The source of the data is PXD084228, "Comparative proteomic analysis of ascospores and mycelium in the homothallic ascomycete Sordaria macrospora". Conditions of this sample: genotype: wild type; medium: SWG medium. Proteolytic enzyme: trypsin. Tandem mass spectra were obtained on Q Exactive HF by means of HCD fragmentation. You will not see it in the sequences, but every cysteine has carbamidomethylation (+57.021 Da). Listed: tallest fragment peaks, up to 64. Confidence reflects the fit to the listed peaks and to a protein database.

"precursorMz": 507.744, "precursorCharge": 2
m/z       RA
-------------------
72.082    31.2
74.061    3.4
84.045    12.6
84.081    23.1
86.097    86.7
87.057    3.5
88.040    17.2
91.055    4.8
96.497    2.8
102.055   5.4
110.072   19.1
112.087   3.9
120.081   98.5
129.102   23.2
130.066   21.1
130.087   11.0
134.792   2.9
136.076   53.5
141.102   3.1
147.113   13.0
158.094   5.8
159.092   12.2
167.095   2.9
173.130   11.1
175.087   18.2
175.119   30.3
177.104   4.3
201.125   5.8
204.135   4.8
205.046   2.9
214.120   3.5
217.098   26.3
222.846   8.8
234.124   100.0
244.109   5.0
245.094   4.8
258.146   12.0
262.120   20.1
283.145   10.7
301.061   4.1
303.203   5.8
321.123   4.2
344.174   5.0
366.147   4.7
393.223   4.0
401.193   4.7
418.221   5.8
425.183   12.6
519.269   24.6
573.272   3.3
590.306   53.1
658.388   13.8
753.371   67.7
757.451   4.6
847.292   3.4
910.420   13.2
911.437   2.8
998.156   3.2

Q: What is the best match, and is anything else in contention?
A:
#1 NFYATGWR, probability 99%

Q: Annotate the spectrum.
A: y1 = 175.119 | y3 = 418.221 | y4 = 519.269 | y5 = 590.306 | y6 = 753.371 | b2 = 262.120 | b3 = 425.183 | y1-NH3 = 158.094 | y2-NH3 = 344.174 | y3-NH3 = 401.193 | b2-H2O = 244.109 | b2-NH3 = 245.094 | a1 = 87.057 | a2 = 234.124 | imm. T = 74.061 | imm. R-NH3 = 112.087 | imm. F = 120.081 | imm. Y = 136.076 | imm. W = 159.092